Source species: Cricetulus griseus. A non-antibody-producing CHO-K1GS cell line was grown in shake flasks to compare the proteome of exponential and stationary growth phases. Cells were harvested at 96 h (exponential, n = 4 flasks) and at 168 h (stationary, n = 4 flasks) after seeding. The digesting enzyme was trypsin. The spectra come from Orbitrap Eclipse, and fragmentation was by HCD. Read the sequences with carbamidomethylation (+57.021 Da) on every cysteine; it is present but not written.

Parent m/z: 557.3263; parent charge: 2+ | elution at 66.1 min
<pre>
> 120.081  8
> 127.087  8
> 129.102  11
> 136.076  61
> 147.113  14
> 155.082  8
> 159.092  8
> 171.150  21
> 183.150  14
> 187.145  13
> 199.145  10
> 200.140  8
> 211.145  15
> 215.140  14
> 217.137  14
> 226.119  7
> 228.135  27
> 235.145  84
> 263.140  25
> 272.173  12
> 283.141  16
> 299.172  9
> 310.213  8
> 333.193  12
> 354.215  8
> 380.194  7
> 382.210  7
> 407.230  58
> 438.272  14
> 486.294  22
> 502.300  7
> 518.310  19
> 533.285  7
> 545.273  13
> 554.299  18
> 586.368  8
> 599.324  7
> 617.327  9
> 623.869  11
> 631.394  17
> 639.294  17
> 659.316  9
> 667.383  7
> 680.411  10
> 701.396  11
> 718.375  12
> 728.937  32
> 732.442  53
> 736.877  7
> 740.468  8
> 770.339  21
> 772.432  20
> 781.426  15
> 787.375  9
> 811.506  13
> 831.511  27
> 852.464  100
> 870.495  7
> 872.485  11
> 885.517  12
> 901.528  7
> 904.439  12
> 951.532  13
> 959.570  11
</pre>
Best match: GPQVTLFVPR, probability 99%
Molecular formula: C52H84N14O13 | Precursor mass error: +3.4 ppm | Explained intensity: 18% | Cleavages seen: 6 of 9 | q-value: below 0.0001
Ions assigned:
272.173: y2 +PR
518.310: y4 +FV
631.394: y5 +L
732.442: y6 +T
831.511: y7 +V
959.570: y8 +Q
155.082: b2 +GP
283.141: b3 +Q
382.210: b4 +V
354.215: y3-NH3
127.087: a2
120.081: imm(F)
Looks chimeric with: EHIMQMLQNPDWK (3+, m/z 557.27): y1 147.113, y2 333.193, b3 380.194, y4 545.273, b5 639.294, y5 659.316, b6 770.339, y6 787.375